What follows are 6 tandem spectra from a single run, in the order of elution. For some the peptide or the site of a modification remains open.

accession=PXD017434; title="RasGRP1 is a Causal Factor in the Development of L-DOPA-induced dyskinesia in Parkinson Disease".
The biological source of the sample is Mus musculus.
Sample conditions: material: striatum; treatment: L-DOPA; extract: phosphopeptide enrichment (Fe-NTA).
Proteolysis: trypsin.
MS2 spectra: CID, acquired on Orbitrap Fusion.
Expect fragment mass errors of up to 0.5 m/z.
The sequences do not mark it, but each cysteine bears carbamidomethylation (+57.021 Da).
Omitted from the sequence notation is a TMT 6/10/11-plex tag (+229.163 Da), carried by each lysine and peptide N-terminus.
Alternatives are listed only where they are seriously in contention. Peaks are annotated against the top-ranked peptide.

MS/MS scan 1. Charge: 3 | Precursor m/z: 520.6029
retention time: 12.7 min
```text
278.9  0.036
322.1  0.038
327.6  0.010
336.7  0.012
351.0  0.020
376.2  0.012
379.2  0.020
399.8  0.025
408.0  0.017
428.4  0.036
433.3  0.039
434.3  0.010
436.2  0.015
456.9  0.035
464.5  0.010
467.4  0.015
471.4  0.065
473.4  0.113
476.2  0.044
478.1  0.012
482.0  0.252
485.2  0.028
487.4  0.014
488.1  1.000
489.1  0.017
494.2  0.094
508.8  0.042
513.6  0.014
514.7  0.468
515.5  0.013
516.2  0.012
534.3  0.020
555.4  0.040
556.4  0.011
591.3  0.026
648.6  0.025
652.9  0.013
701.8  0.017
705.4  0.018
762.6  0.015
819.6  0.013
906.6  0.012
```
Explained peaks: 433.3 (y2 +GK), 591.3 (y4 +GT), 399.8 (b5^2+), 428.4 (b6^2+ +G), 456.9 (b7^2+ +G), 485.2 (b8^2+ +G), 278.9 (b3-H3PO4^2+), 322.1 (b4-H3PO4^2+), 351.0 (b5-H3PO4^2+), 476.2 (b8-H2O^2+), 555.4 (b10-H2O^2+), 488.1 (precursor-H3PO4^3+), 514.7 (precursor-H2O^3+), 434.3 (y2 M+1)
Match: RTS(ph)SGGGGGTGK (moderate, 75%) or RT(ph)SSGGGGGTGK (very weak, 10%) or RTSS(ph)GGGGGTGK (very weak, 10%)
Precursor neutral mass: 1558.787 Da

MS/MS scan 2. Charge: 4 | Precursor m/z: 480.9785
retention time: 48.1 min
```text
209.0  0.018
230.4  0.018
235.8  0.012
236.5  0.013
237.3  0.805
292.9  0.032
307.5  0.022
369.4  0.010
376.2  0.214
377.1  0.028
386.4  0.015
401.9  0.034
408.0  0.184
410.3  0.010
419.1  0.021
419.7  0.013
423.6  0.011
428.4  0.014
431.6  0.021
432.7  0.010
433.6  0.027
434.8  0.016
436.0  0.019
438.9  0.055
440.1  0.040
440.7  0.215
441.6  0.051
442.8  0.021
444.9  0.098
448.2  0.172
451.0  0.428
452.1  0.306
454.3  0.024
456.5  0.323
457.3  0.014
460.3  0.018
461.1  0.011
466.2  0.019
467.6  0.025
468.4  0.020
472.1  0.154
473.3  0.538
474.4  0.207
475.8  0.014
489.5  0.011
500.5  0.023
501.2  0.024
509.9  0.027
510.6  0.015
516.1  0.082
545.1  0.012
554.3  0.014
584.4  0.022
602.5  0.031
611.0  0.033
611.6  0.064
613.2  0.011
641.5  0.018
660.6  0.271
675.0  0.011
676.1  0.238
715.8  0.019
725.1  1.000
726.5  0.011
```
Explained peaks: 376.2 (y1 +K), 473.3 (y2 +P), 237.3 (y2^2+), 660.6 (b9^2+), 440.7 (b9^3+), 725.1 (b10^2+ +E), 516.1 (b11^3+ +P), 584.4 (y3-H2O), 676.1 (b10-H3PO4^2+), 451.0 (b10-H3PO4^3+), 408.0 (y8^3+ or b9-H3PO4^3+), 456.5 (precursor-H3PO4^4+), 377.1 (y1 M+1), 474.4 (y2 M+1)
Match: MHDSHLSS(ph)DEPK (weak, 40%) or MHDSHLS(ph)SDEPK (very weak, 35%) or MHDS(ph)HLSSDEPK (very weak, 20%)
Precursor neutral mass: 1919.885 Da

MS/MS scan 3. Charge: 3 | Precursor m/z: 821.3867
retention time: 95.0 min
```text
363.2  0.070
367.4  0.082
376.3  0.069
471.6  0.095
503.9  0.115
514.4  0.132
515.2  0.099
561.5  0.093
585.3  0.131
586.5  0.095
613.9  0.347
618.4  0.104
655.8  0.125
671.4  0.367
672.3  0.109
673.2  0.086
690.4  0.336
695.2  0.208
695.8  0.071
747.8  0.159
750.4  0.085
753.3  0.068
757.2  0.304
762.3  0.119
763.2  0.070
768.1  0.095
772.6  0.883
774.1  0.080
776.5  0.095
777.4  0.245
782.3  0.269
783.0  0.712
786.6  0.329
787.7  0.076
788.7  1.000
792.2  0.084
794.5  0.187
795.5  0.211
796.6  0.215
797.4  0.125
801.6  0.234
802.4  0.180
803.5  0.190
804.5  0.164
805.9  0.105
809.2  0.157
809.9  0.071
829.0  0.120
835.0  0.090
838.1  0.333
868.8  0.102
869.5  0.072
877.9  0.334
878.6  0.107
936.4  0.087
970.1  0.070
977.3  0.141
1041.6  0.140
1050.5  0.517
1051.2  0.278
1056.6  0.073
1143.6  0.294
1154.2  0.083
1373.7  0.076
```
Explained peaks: 363.2 (y4), 690.4 (y7 +PTE), 777.4 (y8 +S), 471.6 (b5^2+), 1050.5 (b15^2+), 1143.6 (b17^2+ +GE), 695.8 (b9-H3PO4^2+), 794.5 (b11-H3PO4^2+), 838.1 (b12-H3PO4^2+), 877.9 (b12-H2O^2+), 1041.6 (b15-H2O^2+), 788.7 (precursor-H3PO4^3+)
Match: KPASVS(ph)PTT(ph)PTSPTEGEAS (weak, 40%) or KPASVSPTT(ph)PTS(ph)PTEGEAS (very weak, 15%) or KPASVSPTT(ph)PT(ph)SPTEGEAS (very weak, 10%) or KPASVS(ph)PT(ph)TPTSPTEGEAS (very weak, 10%) or something else (very weak, 25%)
Precursor neutral mass: 2461.138 Da

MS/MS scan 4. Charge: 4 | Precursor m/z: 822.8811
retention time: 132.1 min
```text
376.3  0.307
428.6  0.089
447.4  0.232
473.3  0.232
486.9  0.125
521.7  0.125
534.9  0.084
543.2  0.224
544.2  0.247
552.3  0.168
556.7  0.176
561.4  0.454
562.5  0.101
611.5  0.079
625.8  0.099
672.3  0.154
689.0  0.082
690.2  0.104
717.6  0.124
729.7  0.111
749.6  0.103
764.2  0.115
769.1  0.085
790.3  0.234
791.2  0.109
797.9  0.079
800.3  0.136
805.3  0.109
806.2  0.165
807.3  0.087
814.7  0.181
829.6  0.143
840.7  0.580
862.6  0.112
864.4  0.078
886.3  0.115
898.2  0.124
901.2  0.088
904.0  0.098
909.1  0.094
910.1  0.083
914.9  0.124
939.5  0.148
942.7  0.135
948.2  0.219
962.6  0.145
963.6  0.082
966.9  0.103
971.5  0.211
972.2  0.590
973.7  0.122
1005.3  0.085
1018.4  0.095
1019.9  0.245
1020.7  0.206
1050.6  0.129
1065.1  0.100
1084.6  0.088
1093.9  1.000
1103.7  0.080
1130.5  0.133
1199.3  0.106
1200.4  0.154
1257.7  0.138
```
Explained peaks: 376.3 (y1 +K), 447.4 (y2 +A), 561.4 (y3 +N), 1103.7 (y8), 973.7 (y15^2+), 862.6 (b7), 840.7 (b14^2+), 962.6 (b16^2+ +PF), 1019.9 (b17^2+ +D), 1093.9 (b18^2+ +F), 562.5 (y3 M+1)
Match: MGQAGSTIS(ph)NSHAQPFDFPDDSQNAK (very weak, 35%) or MGQAGSTISNS(ph)HAQPFDFPDDSQNAK (very weak, 30%) or MGQAGS(ph)TISNSHAQPFDFPDDSQNAK (very weak, 15%) or MGQAGST(ph)ISNSHAQPFDFPDDSQNAK (very weak, 10%)
Precursor neutral mass: 3287.495 Da

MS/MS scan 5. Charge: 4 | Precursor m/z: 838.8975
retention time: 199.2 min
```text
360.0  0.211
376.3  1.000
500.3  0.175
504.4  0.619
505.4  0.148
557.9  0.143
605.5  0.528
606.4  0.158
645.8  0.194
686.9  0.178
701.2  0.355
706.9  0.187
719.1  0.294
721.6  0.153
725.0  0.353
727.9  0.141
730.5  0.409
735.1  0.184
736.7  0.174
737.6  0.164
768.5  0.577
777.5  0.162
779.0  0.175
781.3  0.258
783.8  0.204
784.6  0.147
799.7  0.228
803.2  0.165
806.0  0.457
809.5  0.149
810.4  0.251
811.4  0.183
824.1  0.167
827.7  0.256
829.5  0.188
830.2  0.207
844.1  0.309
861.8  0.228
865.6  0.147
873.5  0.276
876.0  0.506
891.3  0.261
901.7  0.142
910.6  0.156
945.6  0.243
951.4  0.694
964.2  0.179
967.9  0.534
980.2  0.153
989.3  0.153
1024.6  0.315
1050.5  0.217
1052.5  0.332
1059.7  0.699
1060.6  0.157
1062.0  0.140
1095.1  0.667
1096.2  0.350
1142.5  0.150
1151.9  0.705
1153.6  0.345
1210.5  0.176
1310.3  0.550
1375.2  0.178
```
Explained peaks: 376.3 (y1 +K), 504.4 (y2 +Q), 605.5 (y3 +T), 736.7 (y4 +M), 865.6 (y5 +E), 645.8 (b10^2+), 725.0 (b12^2+ +SA), 781.3 (b13^2+ +I), 967.9 (b16^2+ +EQD), 1059.7 (b18^2+ +LA), 1095.1 (b19^2+ +A), 1151.9 (b20^2+ +L), 1050.5 (b18-H2O^2+), 505.4 (y2 M+1), 606.4 (y3 M+1)
Match: SEPSS(ph)PDHGSSAIEQDLAALDAEMTQK (weak, 60%) or SEPS(ph)SPDHGSSAIEQDLAALDAEMTQK (very weak, 15%) or S(ph)EPSSPDHGSSAIEQDLAALDAEMTQK (very weak, 5%) or SEPSSPDHGS(ph)SAIEQDLAALDAEMTQK (very weak, 5%) or something else (very weak, 15%)
Precursor neutral mass: 3351.561 Da

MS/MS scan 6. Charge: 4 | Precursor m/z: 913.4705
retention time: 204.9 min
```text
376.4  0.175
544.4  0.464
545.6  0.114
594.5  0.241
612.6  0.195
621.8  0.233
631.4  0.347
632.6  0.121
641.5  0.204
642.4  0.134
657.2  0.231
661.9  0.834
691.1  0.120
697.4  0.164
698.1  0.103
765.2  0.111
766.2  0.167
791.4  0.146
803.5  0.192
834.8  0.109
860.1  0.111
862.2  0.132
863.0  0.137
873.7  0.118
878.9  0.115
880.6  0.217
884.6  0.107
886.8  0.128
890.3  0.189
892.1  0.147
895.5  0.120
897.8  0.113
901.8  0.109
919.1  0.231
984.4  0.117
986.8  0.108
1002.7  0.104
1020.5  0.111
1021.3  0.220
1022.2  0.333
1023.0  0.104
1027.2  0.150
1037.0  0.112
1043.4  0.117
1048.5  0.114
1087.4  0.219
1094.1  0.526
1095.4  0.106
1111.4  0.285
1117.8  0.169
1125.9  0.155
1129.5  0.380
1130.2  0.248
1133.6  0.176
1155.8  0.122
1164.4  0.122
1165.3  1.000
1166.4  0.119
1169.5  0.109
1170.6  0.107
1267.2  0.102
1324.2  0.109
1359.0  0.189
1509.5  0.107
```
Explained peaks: 376.4 (y1 +K), 544.4 (y3 +PA), 631.4 (y4 +S), 803.5 (y6 +TA), 661.9 (y11^2+), 697.4 (y12^2+ +A), 641.5 (b5), 1020.5 (b19^2+), 1094.1 (b20^2+ +F), 1129.5 (b21^2+ +A), 1165.3 (b22^2+ +A), 545.6 (y3 M+1), 632.6 (y4 M+1)
Match: GASPVPESSLTADLLSVDAFAAPS(ph)PASTASPAK (moderate, 80%) or GASPVPESSLTADLLSVDAFAAPSPAS(ph)TASPAK (very weak, 5%)
Precursor neutral mass: 3649.853 Da